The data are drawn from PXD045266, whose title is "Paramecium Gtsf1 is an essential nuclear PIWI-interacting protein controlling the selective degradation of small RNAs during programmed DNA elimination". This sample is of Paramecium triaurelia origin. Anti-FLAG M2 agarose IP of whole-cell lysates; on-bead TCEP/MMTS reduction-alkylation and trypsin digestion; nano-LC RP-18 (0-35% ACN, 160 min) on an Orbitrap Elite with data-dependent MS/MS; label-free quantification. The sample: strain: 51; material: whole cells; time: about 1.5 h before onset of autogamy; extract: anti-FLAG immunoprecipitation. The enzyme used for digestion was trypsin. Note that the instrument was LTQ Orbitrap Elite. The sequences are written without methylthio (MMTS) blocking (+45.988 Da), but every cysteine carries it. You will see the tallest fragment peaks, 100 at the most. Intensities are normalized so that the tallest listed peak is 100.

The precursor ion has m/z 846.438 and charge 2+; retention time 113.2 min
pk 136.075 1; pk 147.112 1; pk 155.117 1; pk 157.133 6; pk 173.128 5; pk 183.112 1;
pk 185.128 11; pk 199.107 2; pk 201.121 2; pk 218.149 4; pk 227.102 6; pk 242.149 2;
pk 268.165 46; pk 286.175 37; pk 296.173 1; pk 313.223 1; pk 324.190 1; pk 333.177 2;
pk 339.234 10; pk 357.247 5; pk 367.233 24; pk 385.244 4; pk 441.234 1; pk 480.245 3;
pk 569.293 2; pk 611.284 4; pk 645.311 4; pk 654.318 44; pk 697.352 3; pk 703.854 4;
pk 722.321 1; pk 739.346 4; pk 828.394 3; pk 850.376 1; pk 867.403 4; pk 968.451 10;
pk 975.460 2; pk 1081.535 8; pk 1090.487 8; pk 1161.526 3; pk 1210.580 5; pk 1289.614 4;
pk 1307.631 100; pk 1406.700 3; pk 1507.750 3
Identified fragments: y1 at 147.112, a2 at 157.133, b2 at 185.128, int. PE-28 at 199.107, y2-17 at 201.121, y2 at 218.149, int. PE at 227.102, b3-18 at 268.165, b3 at 286.175, y3 at 333.177, a4 at 357.247, b4-18 at 367.233, b4 at 385.244, int. PELT at 441.234, y4 at 480.245, int. PELTQ at 569.293, y5 at 611.284, y11-18^2 at 645.311, y11^2 at 654.318, int. PELTQQ at 697.352, y12^2 at 703.854, y6-17 at 722.321, y6 at 739.346, y7-17 at 850.376, y7 at 867.403, y8 at 968.451, y9 at 1081.535, y10 at 1210.580, y11-18 at 1289.614, y11 at 1307.631, y12 at 1406.700, y13 at 1507.750
Rank 1: ALTVPELTQQMFDAK (high)
Modifications: none | Elemental formula: C75H122N18O24S | Calculated mass: 1690.8600 Da | Explained intensity: 90% | Backbone bonds with an ion: 13 of 14 | Neutral mass: 1690.861 Da